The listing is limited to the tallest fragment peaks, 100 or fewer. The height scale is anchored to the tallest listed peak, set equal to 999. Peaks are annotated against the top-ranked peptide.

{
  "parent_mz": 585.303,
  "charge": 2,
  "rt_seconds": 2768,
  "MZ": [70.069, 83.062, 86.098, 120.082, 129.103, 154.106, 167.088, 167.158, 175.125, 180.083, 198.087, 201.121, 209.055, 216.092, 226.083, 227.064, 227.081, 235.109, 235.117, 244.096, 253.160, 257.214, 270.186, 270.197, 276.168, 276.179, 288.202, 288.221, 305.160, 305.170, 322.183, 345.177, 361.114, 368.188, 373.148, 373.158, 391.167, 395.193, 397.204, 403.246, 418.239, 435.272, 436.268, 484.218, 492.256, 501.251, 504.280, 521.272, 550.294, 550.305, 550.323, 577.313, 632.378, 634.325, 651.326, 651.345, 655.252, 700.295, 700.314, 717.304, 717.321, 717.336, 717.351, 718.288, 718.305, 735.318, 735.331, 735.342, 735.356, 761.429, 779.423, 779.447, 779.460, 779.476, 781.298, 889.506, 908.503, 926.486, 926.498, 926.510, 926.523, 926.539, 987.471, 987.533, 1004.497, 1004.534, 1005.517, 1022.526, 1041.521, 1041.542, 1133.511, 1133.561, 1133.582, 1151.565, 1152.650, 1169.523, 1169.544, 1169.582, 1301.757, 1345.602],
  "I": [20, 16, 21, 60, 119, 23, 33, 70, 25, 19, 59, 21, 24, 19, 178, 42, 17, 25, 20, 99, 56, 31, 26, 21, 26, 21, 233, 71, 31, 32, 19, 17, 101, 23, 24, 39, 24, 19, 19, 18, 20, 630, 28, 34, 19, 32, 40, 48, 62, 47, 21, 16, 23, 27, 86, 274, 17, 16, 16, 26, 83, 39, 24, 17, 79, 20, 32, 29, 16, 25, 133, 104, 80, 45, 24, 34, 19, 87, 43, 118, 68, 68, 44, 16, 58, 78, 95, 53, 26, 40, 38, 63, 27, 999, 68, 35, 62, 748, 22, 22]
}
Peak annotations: 322.183 [y2], 435.272 [y3], 550.294 [y4], 651.345 [y5], 779.447 [y6], 926.510 [y7], 1041.542 [y8], 521.272 [y8²⁺], 244.096 [b2], 391.167 [b3], 735.331 [b6], 1004.534 [b8], 305.160 [y2-NH3], 418.239 [y3-NH3], 634.325 [y5-NH3], 761.429 [y6-H2O], 908.503 [y7-H2O], 226.083 [b2-H2O], 227.064 [b2-NH3], 373.148 [b3-H2O], 501.251 [b4-H2O], 717.321 [b6-H2O], 718.305 [b6-NH3], 987.471 [b8-NH3], 345.177 [int. KTD], 86.098 [imm L/I], 120.082 [imm F]
Possible identities:
1) QDFKTDLRF | almost certain
Mods: none | Formula: C53H80N14O16 | Explained intensity: 32% | Cleavages seen: 8 of 8 | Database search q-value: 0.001

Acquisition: Taxon: Homo sapiens. Sample details: strain: LCL 721.220; material: B-lymphoblast cell line; genotype: HLA-B*44:05 W147A mutant with tapasin; extract: MHC class I immunoaffinity purified peptides, acid eluted; fraction: 1. Take into account that no protease digestion was applied to these peptides. Mass spectrometer: TripleTOF 5600.